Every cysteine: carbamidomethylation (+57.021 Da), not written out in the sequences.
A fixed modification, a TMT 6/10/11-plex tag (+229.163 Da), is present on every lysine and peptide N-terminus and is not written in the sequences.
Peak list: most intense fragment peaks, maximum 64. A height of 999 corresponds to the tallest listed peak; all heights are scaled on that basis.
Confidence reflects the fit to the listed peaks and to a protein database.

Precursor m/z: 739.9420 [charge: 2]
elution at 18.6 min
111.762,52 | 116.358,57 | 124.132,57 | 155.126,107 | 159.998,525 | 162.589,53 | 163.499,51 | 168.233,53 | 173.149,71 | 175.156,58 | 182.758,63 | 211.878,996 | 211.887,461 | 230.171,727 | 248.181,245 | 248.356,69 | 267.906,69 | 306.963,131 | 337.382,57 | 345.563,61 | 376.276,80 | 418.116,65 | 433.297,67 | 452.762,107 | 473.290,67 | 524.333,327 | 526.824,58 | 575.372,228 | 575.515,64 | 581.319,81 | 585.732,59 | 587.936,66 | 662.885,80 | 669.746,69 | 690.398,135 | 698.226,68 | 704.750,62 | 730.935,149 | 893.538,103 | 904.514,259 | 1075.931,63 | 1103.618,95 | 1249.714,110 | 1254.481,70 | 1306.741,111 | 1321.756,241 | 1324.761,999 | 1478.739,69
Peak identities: y1 +K at 376.276; y2 +G at 433.297; y4 +AA at 575.372; y5 +D at 690.398; y6^2+ +K at 524.333; b4 at 904.514; b4^2+ at 452.762; b7 +AAG at 1103.618; parent-H2O^2+ at 730.935; intact tag at 230.171
Hits:
  SDKDAAGK 0.99
Modifications: only the fixed ones; Molecular formula: C55[13C]12H114N13[15N]3O20; Calculated monoisotopic mass: 1477.8709 Da; Mass error: -1.0 ppm; Intensity explained: 27%; Bond coverage: 5 of 7; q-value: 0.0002; Protein match: Photosystem I reaction center subunit III (psaF, P31083); Protein positions: 108-115; Protein's organism: Synechococcus sp.; Observed mass: 1477.869 Da; Residues whose order the peaks leave open: S1-D2

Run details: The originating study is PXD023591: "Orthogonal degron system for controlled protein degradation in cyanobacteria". The specimen is from Synechococcus elongatus PCC 7942 = FACHB-805. Sample conditions: strain: PCC 7942; method: TMT labelling, nanoLC-MS/MS Q Exactive HF-X, HCD DDA; mixed conditions: uninduced, 2 h induced, 4 h induced degron system (3 replicates each). Enzymatic digestion was performed using trypsin.